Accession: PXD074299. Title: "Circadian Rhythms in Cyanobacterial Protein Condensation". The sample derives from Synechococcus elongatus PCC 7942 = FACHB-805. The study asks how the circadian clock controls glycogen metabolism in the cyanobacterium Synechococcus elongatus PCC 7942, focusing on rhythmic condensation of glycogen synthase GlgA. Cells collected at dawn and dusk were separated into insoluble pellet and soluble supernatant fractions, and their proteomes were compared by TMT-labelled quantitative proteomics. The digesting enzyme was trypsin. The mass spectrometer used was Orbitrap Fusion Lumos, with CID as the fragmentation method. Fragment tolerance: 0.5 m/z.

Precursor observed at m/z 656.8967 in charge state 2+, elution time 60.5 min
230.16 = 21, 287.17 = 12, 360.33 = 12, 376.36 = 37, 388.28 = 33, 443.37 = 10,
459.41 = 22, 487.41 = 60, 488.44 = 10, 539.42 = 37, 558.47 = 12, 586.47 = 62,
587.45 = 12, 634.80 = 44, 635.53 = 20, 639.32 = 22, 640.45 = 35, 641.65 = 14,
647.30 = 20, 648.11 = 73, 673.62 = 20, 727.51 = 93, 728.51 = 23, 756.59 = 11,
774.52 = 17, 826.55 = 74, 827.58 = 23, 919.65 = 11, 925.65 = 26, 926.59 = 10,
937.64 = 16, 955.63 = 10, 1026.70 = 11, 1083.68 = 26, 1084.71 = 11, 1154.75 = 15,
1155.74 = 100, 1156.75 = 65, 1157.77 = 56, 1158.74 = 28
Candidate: (+229.16)-GTVVSTYK(+229.16) (99%)
Modifications: a TMT 6/10/11-plex tag on the N-terminus and a TMT 6/10/11-plex tag on K8
Calculated monoisotopic mass: 1311.7804 Da
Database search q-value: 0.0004
Protein match: Carboxysome shell vertex protein CcmL (ccmL, Q03512)
Stretches of unproven order: none
What each peak is: 287.17: b1, 360.33: a2, 376.36: y1, 388.28: b2, 459.41: a3, 487.41: b3, 488.44: b3 iso1, 539.42: y2, 558.47: a4, 586.47: b4, 587.45: b4 iso1, 640.45: y3, 641.65: y3 iso1, 648.11: p-H2O++, 673.62: b5, 727.51: y4, 728.51: y4 iso1, 756.59: b6-H2O, 774.52: b6, 826.55: y5, 827.58: y5 iso1, 919.65: b7-H2O, 925.65: y6, 926.59: y6 iso1, 937.64: b7, 1026.70: y7